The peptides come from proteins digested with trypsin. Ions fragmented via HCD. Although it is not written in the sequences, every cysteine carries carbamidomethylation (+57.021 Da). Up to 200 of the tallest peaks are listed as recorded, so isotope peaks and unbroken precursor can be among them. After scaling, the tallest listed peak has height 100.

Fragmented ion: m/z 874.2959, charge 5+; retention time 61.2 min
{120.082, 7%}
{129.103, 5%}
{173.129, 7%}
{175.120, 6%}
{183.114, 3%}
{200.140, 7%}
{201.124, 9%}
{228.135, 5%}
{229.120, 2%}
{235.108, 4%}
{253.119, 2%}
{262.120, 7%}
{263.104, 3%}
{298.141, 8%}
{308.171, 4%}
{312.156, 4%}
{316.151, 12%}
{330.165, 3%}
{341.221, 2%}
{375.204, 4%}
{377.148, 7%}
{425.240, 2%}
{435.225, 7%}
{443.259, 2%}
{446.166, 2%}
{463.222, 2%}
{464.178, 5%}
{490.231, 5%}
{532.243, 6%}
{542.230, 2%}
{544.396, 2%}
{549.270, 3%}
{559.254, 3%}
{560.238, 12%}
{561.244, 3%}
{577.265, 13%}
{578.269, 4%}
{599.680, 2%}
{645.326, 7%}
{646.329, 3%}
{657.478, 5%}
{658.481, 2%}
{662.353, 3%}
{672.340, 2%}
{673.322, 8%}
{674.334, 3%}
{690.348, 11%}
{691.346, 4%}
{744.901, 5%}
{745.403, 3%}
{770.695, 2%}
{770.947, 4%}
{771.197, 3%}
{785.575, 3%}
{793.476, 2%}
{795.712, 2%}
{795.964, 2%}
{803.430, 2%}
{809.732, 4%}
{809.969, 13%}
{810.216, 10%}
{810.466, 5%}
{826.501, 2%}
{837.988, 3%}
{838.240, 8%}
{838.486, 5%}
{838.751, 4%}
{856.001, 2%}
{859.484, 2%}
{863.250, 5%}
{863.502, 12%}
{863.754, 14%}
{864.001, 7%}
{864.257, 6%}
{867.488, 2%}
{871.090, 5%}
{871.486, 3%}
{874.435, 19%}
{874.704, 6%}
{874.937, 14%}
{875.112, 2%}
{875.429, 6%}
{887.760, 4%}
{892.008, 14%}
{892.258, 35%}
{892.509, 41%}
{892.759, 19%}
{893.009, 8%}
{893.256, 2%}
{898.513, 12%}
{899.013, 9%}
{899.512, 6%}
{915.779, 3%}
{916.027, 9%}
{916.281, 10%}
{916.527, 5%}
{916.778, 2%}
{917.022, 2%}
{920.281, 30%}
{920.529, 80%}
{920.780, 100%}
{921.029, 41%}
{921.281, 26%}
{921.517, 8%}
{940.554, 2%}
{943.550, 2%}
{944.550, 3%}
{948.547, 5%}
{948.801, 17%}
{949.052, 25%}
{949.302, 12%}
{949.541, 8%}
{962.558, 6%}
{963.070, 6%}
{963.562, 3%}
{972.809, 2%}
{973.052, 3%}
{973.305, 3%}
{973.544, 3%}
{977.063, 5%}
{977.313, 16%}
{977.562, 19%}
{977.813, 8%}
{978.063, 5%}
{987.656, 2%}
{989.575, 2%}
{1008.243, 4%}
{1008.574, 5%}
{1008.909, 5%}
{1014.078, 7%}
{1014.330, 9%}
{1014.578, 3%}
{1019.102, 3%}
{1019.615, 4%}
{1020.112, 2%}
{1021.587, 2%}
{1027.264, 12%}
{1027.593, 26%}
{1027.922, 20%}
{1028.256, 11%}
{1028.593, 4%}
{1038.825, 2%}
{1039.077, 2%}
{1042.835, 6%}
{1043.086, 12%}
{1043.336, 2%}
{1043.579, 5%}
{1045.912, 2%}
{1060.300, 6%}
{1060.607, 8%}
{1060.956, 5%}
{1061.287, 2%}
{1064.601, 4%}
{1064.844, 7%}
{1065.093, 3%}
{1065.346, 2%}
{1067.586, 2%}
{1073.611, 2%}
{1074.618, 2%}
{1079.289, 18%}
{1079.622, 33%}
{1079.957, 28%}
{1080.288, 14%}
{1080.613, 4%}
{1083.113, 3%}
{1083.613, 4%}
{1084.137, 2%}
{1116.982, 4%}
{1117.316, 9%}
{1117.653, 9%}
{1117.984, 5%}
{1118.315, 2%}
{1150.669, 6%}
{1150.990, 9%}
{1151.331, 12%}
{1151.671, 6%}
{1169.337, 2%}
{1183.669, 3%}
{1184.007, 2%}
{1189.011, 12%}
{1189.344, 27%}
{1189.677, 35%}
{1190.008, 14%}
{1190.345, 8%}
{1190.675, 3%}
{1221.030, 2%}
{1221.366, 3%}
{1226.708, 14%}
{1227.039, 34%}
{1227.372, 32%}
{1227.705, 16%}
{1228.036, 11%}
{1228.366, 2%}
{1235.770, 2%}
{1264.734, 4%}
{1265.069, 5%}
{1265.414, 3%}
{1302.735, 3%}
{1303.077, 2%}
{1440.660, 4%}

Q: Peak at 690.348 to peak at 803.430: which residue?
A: The residue mass of leucine or isoleucine (L/I) is 113.084, which matches the gap of 113.082.

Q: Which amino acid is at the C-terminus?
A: The residue is arginine (R).

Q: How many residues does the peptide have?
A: 39 residues in total.

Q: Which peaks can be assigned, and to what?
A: 175.120 = y1 +R, 544.396 = y4 +LKK, 657.478 = y5 +I, 785.575 = y6 +K, 987.656 = y8 +AM, 1235.770 = y10 +TF, 898.513 = y15^2, 962.558 = y16^2 +K, 1019.102 = y17^2 +L, 1008.243 = y26^3, 1027.264 = y27^3 +G, 1079.289 = y29^3 +GV, 1116.982 = y30^3 +L, 1150.669 = y31^3 +T, 1189.011 = y32^3 +D, 1226.708 = y33^3 +I, 201.124 = b2 +LS, 316.151 = b3 +D, 463.222 = b4 +F, 577.265 = b5 +N, 690.348 = b6 +I, 803.430 = b7 +I, 1074.618 = y18-NH3^2, 183.114 = b2-H2O, 298.141 = b3-H2O, 559.254 = b5-H2O, 560.238 = b5-NH3, 672.340 = b6-H2O, 673.322 = b6-NH3, 173.129 = a2, 435.225 = a4, 549.270 = a5, 662.353 = a6, 262.120 = GGF internal, 312.156 = IDT-H2O internal, 330.165 = IDT internal, 341.221 = NII internal, 375.204 = FNI internal, 377.148 = DFN internal, 464.178 = SDFN internal, 490.231 = DFNI internal, 120.082 = immonium F, 561.244 = b5-NH3 iso1, 578.269 = b5 iso1, 658.481 = y5 iso1, 691.346 = b6 iso1, 899.013 = y15^2 iso1, 899.512 = y15^2 iso2, 1008.574 = y26^3 iso1, 1008.909 = y26^3 iso2, 1027.593 = y27^3 iso1, 1027.922 = y27^3 iso2, 1028.256 = y27^3 iso3, 1079.622 = y29^3 iso1, 1079.957 = y29^3 iso2, 1080.288 = y29^3 iso3, 1117.316 = y30^3 iso1, 1117.653 = y30^3 iso2, 1117.984 = y30^3 iso3, 1189.344 = y32^3 iso1, 1189.677 = y32^3 iso2, 1190.008 = y32^3 iso3, 1227.039 = y33^3 iso1, 1227.372 = y33^3 iso2, 1227.705 = y33^3 iso3

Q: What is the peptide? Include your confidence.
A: LSDFNIIDTLGVGGFGRVELVQLKSEESKTFAMKILKKR (almost certain)

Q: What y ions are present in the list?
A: y1, y4, y5, y6, y8, y10, y15, y16, y17, y26, y27, y29, y30, y31, y32 and y33.

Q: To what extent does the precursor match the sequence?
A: The computed m/z is 874.2890; the error is therefore +7.9 ppm.